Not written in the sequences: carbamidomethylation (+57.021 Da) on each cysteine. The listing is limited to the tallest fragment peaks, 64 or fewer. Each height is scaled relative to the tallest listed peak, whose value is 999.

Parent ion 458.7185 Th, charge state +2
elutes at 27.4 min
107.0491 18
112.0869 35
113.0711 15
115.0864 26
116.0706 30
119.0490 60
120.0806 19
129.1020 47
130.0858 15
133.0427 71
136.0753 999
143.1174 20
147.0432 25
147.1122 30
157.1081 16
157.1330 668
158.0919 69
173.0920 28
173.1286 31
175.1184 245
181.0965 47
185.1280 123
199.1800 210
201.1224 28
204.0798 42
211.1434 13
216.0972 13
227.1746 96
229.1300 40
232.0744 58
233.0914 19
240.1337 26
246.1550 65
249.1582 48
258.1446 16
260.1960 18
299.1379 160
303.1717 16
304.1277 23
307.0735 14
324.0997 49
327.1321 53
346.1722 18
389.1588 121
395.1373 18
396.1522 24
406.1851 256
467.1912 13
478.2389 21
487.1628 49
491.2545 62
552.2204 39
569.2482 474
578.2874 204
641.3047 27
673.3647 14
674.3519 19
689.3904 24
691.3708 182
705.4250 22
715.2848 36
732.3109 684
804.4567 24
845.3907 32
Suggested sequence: AIYYCAR
Certainty: high
Other candidates: ALYYCAR - very low
Mods: only the fixed ones
Chemical formula: C41H61N11O11S
Calculated monoisotopic mass: 915.4273 Da
Explained intensity: 73%
Cleavages seen: 6 of 6
Peaks accounted for, taking the likeliest candidate:
107.0491 18 ?
112.0869 35 imm(R-NH3)
113.0711 15 ?
115.0864 26 ?
116.0706 30 ?
119.0490 60 ?
120.0806 19 ?
129.1020 47 ?
130.0858 15 ?
133.0427 71 imm(C(cam))
136.0753 999 imm(Y)
143.1174 20 ?
147.0432 25 ?
147.1122 30 ?
157.1081 16 y1-H2O
157.1330 668 a2
158.0919 69 y1-NH3
173.0920 28 ?
173.1286 31 ?
175.1184 245 y1
181.0965 47 ?
185.1280 123 b2
199.1800 210 ?
201.1224 28 ?
204.0798 42 int. CA-CO
211.1434 13 ?
216.0972 13 ?
227.1746 96 ?
229.1300 40 y2-NH3
232.0744 58 int. CA
233.0914 19 ?
240.1337 26 ?
246.1550 65 y2
249.1582 48 ?
258.1446 16 ?
260.1960 18 ?
299.1379 160 int. YY-CO
303.1717 16 ?
304.1277 23 ?
307.0735 14 ?
324.0997 49 int. YC
327.1321 53 int. YY
346.1722 18 ?
389.1588 121 y3-NH3
395.1373 18 int. YCA
396.1522 24 ?
406.1851 256 y3
467.1912 13 ?
478.2389 21 ?
487.1628 49 int. YYC
491.2545 62 ?
552.2204 39 y4-NH3
569.2482 474 y4
578.2874 204 ?
641.3047 27 ?
673.3647 14 ?
674.3519 19 ?
689.3904 24 ?
691.3708 182 ?
705.4250 22 ?
715.2848 36 y5-NH3
732.3109 684 y5
804.4567 24 ?
845.3907 32 y6

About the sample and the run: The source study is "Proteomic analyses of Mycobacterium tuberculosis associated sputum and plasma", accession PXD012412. Species listed for the study: Mycobacterium tuberculosis and Homo sapiens. Peptides were produced with trypsin as the protease. The peptide ions were fragmented by HCD; the mass spectrometer was Q Exactive.